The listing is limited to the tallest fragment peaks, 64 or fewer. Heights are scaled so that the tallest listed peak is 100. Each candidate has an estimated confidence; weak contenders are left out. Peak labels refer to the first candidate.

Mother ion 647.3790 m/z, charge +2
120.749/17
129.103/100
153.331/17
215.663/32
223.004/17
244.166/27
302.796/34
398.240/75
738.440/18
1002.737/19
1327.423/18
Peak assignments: {"129.103": "y1-H2O", "244.166": "y2", "398.240": "y4", "738.440": "y7"}
Peptide call: KVAQEIINPGPK
Confidence: 0.90
PTMs: none | Backbone bonds with an ion: 3 of 11 | Observed mass: 1292.743 Da | Order not fixed by the main ion series: K1-E5, I6-N8, P9-G10, P11-K12

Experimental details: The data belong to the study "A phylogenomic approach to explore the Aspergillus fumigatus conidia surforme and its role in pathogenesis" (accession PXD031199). Experimental condition: material: conidial surface peptides (trypsin shaving); medium: potato dextrose agar. Protease for the digest: trypsin. The spectra were recorded on Q Exactive HF.